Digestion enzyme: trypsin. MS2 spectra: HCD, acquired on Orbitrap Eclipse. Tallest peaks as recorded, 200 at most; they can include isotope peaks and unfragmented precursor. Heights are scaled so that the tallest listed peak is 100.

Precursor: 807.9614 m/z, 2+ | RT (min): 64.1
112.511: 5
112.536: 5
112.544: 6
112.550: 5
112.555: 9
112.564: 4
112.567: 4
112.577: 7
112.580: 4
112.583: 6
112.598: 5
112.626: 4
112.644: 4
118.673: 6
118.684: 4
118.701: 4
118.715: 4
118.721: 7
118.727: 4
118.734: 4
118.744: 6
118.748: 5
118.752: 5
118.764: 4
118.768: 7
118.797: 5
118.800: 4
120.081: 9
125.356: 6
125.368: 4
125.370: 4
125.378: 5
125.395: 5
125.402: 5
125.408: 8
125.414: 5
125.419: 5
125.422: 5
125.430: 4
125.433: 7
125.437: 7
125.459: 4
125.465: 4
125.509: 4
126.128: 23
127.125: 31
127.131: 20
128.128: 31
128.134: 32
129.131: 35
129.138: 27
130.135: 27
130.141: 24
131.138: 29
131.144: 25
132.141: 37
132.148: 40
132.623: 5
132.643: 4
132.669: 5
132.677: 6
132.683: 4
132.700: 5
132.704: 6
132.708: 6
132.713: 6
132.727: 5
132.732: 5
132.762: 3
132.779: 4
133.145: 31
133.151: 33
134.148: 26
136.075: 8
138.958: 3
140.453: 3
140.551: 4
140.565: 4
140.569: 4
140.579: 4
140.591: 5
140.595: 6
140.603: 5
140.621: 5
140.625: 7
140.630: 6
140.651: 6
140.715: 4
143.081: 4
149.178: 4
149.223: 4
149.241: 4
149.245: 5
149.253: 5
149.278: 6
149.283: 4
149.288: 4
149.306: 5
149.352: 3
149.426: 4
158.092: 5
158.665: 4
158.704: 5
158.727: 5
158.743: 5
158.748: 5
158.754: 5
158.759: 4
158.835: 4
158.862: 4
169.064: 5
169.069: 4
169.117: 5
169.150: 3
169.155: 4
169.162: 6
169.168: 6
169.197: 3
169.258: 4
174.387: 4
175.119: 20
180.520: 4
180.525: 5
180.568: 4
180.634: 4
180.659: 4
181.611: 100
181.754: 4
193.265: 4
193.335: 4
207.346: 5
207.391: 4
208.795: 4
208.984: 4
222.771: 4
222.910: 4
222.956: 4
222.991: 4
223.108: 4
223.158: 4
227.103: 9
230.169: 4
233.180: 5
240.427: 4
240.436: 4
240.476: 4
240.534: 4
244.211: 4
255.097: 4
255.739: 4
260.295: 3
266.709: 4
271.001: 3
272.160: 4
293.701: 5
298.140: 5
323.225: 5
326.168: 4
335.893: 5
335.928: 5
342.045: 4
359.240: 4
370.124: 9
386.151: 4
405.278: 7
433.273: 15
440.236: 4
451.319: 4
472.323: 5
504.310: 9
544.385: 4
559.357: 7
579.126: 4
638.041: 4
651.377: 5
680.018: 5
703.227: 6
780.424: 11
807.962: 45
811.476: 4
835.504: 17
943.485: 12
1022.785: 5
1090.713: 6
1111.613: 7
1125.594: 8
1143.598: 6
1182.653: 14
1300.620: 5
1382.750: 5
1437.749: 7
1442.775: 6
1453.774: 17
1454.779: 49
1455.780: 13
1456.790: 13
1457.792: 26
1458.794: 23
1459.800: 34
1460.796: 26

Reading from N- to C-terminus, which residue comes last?
Arginine [R].

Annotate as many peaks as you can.
y1 175.119; y3 359.240; y4 472.323; y5 559.357; y7 835.504; y9 1111.613; y10 1182.653; b1 433.273; b2 504.310; b3 651.377; b4 780.424; b5 943.485; b7 1143.598; y1-NH3 158.092; b7-H2O 1125.594; a1 405.278; parent²⁺ 807.962; int SIA 272.160; Imm-F 120.081; Imm-Y 136.075; reporter ion 126.128; reporter ion 127.125; reporter ion 127.131; reporter ion 128.128; reporter ion 128.134; reporter ion 129.131; reporter ion 129.138; reporter ion 130.135; reporter ion 130.141; reporter ion 131.138; reporter ion 131.144; reporter ion 132.141; reporter ion 132.148; reporter ion 133.145; reporter ion 133.151; reporter ion 134.148

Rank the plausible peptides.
{"(+304.21)-QAFEYISIALR": 0.99}

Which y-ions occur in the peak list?
y1, y3, y4, y5, y7, y9 and y10.

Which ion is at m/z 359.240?
It is y3 at m/z 359.240: the last 3 residues (ALR), charge 1+.

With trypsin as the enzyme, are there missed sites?
No missed cleavages.